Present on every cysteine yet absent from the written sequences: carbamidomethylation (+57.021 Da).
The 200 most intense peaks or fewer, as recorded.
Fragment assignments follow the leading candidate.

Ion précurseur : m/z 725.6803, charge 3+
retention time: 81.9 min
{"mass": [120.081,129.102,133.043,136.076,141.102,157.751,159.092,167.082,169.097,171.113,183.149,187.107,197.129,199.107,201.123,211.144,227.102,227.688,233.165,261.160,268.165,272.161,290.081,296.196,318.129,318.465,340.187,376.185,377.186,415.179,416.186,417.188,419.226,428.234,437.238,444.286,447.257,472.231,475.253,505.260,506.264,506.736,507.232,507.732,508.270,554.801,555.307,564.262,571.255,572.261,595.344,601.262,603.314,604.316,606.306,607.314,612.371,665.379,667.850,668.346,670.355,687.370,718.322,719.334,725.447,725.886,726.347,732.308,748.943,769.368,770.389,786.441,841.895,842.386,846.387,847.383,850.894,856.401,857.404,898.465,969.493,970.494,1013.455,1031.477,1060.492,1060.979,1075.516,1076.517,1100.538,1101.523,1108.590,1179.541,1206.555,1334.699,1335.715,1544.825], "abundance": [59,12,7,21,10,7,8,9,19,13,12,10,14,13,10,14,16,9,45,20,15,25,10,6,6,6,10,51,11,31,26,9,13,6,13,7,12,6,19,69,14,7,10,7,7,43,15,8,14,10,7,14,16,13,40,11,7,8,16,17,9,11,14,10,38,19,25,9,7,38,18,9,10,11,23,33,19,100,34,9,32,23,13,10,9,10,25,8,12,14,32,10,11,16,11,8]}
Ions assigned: 505.260 y5 | 606.306 y6 | 769.368 y7 | 856.401 y8 | 969.493 y9 | 1100.538 y10 | 850.894 y15++ | 261.160 b2 | 376.185 b3 | 475.253 b4 | 786.441 b7 | 1075.516 b9 | 1206.555 b10 | 129.102 y1-H2O | 841.895 y15-H2O++ | 842.386 y15-NH3++ | 233.165 a2 | 447.257 a4 | 171.113 int PT-CO | 197.129 int VP | 199.107 int PT | 201.123 int LS | 290.081 int CE | 601.262 int PTLCE | 732.308 int PTLCEM | 120.081 imm F | 133.043 imm C(cam) | 136.076 imm Y | 377.186 b3 13C | 506.264 y5 13C | 607.314 y6 13C | 857.404 y8 13C | 970.494 y9 13C | 1076.517 b9 13C
Possible peptides:
  FIDVPTLCEMLSYTPSSSK [very high]
Calculated mass: 2174.0275 Da; Share of listed intensity explained: 49%; From protein: Mannose-6-phosphate isomerase (MPI, P34949); Residues whose order the peaks leave open: F1-I2, P5-L7, C8-E9, P15-K19

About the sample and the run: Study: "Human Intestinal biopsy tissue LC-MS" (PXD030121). The sample is from Homo sapiens. Sample details: material: colon biopsy tissue; clinical group: severe ulcerative colitis; treatment: none (no infliximab history). The peptides result from digestion with trypsin. Fragmentation: HCD; instrument: Orbitrap Exploris 480.